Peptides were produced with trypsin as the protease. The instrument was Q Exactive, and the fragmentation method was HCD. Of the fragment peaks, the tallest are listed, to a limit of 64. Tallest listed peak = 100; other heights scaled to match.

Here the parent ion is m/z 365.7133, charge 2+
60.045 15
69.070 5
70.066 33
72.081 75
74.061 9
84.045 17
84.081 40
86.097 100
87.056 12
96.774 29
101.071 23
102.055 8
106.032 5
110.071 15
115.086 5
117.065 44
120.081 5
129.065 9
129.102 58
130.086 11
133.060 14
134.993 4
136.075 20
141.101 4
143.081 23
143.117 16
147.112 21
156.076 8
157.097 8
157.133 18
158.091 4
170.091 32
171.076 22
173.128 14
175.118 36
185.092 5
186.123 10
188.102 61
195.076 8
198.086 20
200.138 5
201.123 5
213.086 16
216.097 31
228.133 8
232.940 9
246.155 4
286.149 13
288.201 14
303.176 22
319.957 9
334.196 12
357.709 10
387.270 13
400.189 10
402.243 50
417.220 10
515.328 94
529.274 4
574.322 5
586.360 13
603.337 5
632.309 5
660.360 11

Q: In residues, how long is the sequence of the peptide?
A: A total of 8 residues.

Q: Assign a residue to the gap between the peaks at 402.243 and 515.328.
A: The gap comes to 113.085. The residue that fits is leucine or isoleucine (L/I), residue mass 113.084.

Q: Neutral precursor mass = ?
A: 729.412 Da; that is (m/z − 1.00728) times 2.

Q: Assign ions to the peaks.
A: 175.118 -> y1, 402.243 -> y4, 515.328 -> y5, 586.360 -> y6, 216.097 -> b3, 158.091 -> y1-NH3, 198.086 -> b3-H2O, 117.065 -> a2, 188.102 -> a3, 228.133 -> int GIG, 60.045 -> Imm-S, 86.097 -> Imm-L/I

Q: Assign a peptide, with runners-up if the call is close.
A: GSAIGIGR, 90%

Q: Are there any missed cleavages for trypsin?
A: It has none.

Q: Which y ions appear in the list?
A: y1, y4, y5 and y6.

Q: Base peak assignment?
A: m/z 86.097 corresponds to Imm-L/I, i.e. the immonium ion of leucine or isoleucine.